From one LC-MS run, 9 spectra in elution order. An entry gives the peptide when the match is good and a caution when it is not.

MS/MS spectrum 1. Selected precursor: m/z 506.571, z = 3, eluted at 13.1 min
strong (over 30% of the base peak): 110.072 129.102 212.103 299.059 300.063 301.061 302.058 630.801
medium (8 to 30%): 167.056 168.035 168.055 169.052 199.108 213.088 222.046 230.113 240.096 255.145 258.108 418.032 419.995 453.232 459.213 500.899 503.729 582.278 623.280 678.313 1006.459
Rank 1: QEPEEARPGPGDHV [90%]
Organism: Caulobacter vibrioides | Termini: one end was not made by the enzyme
Assignments:
255.15 y2
678.31 y7
453.23 y9^2
582.28 y11^2
630.80 y12^2
258.11 b2
240.10 b2-18
623.28 b12-18^2
230.11 a2
500.90 parent-17^3
212.10 internal GPG
110.07 imm(H)

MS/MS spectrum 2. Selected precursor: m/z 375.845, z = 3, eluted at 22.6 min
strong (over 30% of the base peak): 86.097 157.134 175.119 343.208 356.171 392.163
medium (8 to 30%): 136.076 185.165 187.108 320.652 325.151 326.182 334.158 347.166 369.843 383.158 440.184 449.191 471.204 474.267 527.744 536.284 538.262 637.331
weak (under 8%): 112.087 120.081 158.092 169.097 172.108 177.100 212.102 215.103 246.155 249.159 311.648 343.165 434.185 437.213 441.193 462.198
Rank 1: ALSTSGLDPAR + a calcium ion in place of two protons (+37.947 Da) (site open) [90%]
Organism: Caulobacter vibrioides
Assignments:
175.12 y1
246.16 y2
343.21 y3
172.11 y3^2
471.20 y9^2
527.74 y10^2
158.09 y1-17
326.18 y3-17
462.20 y9-18^2
157.13 a2
369.84 parent-18^3
169.10 internal PA
86.10 imm(L/I)
112.09 imm(R-17)

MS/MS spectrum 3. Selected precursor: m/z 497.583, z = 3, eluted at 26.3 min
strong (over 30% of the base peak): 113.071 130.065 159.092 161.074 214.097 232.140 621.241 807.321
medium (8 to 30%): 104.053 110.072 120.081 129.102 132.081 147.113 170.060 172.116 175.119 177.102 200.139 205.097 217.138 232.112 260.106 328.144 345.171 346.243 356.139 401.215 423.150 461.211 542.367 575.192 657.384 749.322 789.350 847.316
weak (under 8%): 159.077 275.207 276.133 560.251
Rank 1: [+57.0215]-MAMDSLQDPVAKK [50%]; M[+57.0215]AMDSLQDPVAKK [25%]
Too few site-determining ions to place the modification firmly.
Assignments (first sequence):
147.11 y1
275.21 y2
346.24 y3
542.37 y5
657.38 y6
260.11 b2
129.10 y1-18
575.19 b5-18
161.07 a1
232.11 a2
104.05 imm(M)

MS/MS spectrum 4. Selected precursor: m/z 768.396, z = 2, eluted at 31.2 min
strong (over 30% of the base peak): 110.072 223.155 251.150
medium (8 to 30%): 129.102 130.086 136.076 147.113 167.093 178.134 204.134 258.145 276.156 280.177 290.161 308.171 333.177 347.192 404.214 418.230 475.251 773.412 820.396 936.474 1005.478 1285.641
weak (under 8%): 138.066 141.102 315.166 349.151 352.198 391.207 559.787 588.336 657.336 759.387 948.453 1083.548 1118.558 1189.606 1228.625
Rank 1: unknown

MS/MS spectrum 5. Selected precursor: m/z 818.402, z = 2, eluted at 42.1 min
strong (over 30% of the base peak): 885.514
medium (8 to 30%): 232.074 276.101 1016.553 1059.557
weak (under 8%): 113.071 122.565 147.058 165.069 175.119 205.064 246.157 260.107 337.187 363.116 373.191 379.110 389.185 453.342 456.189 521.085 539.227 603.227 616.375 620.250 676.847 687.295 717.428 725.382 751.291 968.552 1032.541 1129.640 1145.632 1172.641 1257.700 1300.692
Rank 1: [+43.0058]-GMM[+15.9949]QLMPATASLVAR [80%]
Assignments:
175.12 y1
246.16 y2
616.38 y6
717.43 y7
885.51 y9
1016.55 y10
1129.64 y11
1257.70 y12
232.07 b2
379.11 b3
620.25 b5
751.29 b6
603.23 b5-17
687.30 b6-64
276.10 internal M[+15.9949]Q
373.19 internal QLM
389.19 internal M[+15.9949]QL

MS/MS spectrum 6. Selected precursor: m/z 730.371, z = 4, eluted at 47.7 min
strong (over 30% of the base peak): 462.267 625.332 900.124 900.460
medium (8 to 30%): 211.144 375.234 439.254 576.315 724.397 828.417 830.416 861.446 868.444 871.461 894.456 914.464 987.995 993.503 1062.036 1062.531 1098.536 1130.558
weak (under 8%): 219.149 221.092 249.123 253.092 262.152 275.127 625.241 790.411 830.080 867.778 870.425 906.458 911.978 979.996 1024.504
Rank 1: GYPLLDHHFTPRP[+15.9949]GAAETAFVYSISR [40%]; GYPLLDHH[+15.9949]FTPRPGAAETAFVYSISR [20%]
Too few site-determining ions to place the modification firmly.
Assignments (first sequence):
262.15 y2
375.23 y3
462.27 y4
625.33 y5
724.40 y6
871.46 y7
993.50 y18^2
1062.04 y19^2
1130.56 y20^2
830.08 y22^3
867.78 y23^3
900.12 y24^3
221.09 b2
1024.50 b19^2
1062.53 b9-18
211.14 internal PL
249.12 internal FT
253.09 internal DH
275.13 internal HH
439.25 internal PLLD
576.32 internal PLLDH
830.42 y22^3 M+1
900.46 y24^3 M+1

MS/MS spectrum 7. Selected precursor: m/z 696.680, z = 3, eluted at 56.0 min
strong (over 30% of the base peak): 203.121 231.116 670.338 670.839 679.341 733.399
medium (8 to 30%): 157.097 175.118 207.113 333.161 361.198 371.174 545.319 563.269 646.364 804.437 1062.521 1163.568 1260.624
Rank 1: MVANFPAPPTEEASTAIWR [99%]
Organism: Caulobacter vibrioides | Termini: one end was not made by the enzyme
Assignments:
175.12 y1
361.20 y2
545.32 y4
646.36 y5
733.40 y6
804.44 y7
1062.52 y9
1163.57 y10
1260.62 y11
679.34 y12^2
231.12 b2
563.27 b5
670.34 y12-18^2
203.12 a2
670.84 y12-18^2 M+1

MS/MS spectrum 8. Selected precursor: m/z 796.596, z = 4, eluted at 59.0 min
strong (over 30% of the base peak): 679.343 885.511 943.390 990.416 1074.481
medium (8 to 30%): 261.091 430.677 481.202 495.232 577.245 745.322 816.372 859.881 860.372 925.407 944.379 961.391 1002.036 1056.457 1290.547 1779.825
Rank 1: HGQTASYDTLMEMSAAAQAIAHHTEDHME [90%]
Organism: Caulobacter vibrioides | Termini: one end was not made by the enzyme
Assignments:
1290.55 y11
816.37 y15^2
859.88 y16^2
925.41 y17^2
495.23 b5
745.32 b7
430.68 b8^2
961.39 b9
481.20 b9^2
1074.48 b10
261.09 y2-18
943.39 b9-18
944.38 b9-17
1056.46 b10-18

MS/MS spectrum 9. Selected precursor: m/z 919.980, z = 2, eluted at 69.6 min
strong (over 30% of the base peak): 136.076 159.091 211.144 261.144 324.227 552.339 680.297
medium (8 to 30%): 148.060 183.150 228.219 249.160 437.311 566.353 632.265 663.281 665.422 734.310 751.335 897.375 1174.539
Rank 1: EVPLLIPANPDNAAYLE [90%]
Organism: Caulobacter vibrioides | Termini: one end was not made by the enzyme
Assignments:
148.06 y1
261.14 y2
1174.54 y11
552.34 b5
665.42 b6
324.23 internal PLL
437.31 internal PLLI
632.27 internal PDNAAY
136.08 imm(Y)

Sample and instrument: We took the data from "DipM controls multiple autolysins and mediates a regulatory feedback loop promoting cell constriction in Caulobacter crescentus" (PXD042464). The biological source of the sample is Caulobacter vibrioides. Recorded for this sample: strain: NA1000 derivative; material: cells; extract: anti-FLAG co-immunoprecipitation after formaldehyde crosslinking. Enzyme used for proteolysis: trypsin. Run on Q Exactive Plus, fragmented with HCD.